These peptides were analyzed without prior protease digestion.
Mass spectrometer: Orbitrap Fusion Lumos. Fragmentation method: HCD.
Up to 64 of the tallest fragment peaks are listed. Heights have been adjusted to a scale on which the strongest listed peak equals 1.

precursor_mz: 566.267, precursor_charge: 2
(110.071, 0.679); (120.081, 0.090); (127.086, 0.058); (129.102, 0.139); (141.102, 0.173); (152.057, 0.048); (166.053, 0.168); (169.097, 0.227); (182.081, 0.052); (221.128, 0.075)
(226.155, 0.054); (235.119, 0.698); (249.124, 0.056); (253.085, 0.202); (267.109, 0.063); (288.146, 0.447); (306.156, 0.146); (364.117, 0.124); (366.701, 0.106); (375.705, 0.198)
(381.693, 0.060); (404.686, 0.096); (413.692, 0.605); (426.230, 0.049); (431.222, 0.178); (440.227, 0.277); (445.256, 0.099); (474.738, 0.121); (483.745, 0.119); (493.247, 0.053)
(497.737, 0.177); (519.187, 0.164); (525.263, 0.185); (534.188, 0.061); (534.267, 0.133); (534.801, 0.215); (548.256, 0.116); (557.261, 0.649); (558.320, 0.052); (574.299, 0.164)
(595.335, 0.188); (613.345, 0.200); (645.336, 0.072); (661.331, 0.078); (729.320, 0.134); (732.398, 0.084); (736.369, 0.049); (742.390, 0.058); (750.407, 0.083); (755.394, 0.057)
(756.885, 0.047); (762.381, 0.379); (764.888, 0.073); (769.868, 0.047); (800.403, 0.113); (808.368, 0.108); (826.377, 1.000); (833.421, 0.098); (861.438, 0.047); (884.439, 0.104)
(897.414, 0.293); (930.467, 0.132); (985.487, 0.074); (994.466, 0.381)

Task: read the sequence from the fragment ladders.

The precursor, m/z 566.267 with charge state 2+, has neutral mass 1130.519 Da.

Start at 19.018 (water plus a proton) and follow the y series from the C-terminus:
y1 166.053: +147.035 = M(+15.99)
y2 253.085: +87.032 = S
y4 519.187: +266.102 = a gap consistent with E + H
y6 729.320: +210.133 = a gap consistent with L/I + P
y7 826.377: +97.057 = P
y8 897.414: +71.037 = A
y9 994.466: +97.052 = P
Taking the last y ion from MH+ leaves 137.06 = H

The b series goes from the N-terminus, and its starting value is a proton (1.007):
b2 235.119: +234.112 = a gap consistent with A + Y, or F + S, or H + P
b3 306.156: +71.037 = A
b ion 613.345: +307.189 = residues not identified by this step
b ion 750.407: +137.062 = H
Going from the last b ion to the whole peptide (MH+ minus water): 363.11 = residues not identified by this step

Across the two ladders, b 750.407 to the complement of y 253.085: 129.04 = E

These steps get as far as HPAP<210.133>HESM[+15.9949], leaving the gaps open.

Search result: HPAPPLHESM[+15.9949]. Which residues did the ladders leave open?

PL accounts for the 210.133 gap (calc. 210.137).
The whole peptide comes to 1130.518 Da, against 1130.519 measured.

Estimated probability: 99%
Fragment annotation: 166.053 (y1) | 253.085 (y2) | 519.187 (y4) | 729.320 (y6) | 826.377 (y7) | 413.692 (y7^2) | 897.414 (y8) | 994.466 (y9) | 497.737 (y9^2) | 235.119 (b2) | 306.156 (b3) | 613.345 (b6) | 750.407 (b7) | 375.705 (b7^2) | 440.227 (b8^2) | 483.745 (b9^2) | 364.117 (y3-H2O) | 762.381 (y7-CH4SO) | 808.368 (y7-H2O) | 381.693 (y7-CH4SO^2) | 404.686 (y7-H2O^2) | 833.421 (y8-CH4SO) | 930.467 (y9-CH4SO) | 288.146 (b3-H2O) | 595.335 (b6-H2O) | 732.398 (b7-H2O) | 366.701 (b7-H2O^2) | 861.438 (b8-H2O) | 431.222 (b8-H2O^2) | 474.738 (b9-H2O^2) | 534.267 (p-CH4SO^2) | 557.261 (p-H2O^2) | 141.102 (int(PA-CO)) | 169.097 (int(PA)) | 267.109 (int(HE)) | 445.256 (int(PPLH)) | 574.299 (int(PPLHE)) | 661.331 (int(PPLHES)) | 110.071 (imm(H))